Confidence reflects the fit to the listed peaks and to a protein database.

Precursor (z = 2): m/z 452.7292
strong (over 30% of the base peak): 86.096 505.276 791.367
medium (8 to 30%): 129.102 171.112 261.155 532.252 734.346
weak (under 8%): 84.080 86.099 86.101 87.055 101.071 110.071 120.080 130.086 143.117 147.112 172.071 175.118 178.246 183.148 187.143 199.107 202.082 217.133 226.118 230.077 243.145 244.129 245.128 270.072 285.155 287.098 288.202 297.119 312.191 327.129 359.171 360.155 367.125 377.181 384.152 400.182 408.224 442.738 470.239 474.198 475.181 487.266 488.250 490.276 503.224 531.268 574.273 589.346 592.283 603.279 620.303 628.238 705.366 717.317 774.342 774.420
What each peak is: y1 (147.112), y2 (261.155), y3 (408.224), y4 (505.276), y5 (620.303), y6 (734.346), y7 (791.367), b2 (171.112), b3 (285.155), b4 (400.182), y1-H2O (129.102), y1-NH3 (130.086), y2-H2O (243.145), y2-NH3 (244.129), y4-H2O (487.266), y4-NH3 (488.250), y5-NH3 (603.279), y6-NH3 (717.317), y7-NH3 (774.342), a2 (143.117), internal-GN (172.071), internal-ND-CO (202.082), internal-PF-CO (217.133), internal-ND (230.077), internal-PF (245.128), internal-GND (287.098), internal-NDP (327.129), internal-PFN (359.171), internal-DPF (360.155), internal-GNDP (384.152), internal-NDPF (474.198), K-NH3 immonium (84.080), L/I immonium (86.096), N immonium (87.055), F immonium (120.080)
Suggested sequence: IGNDPFNK
Conf.: high, 99%
Not ruled out: none close
Mass error: -1.3 ppm | Explained intensity: 83% | Bond coverage: 7 of 7 | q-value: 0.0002 | Specificity: one end was not made by the enzyme | Order taken from the database: none

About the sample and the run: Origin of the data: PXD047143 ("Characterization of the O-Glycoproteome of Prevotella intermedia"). Sample: Prevotella intermedia ATCC 25611 = DSM 20706. Experimental condition: strain: ATCC 25611. The enzyme used for digestion was trypsin. Spectra from Orbitrap Fusion Lumos.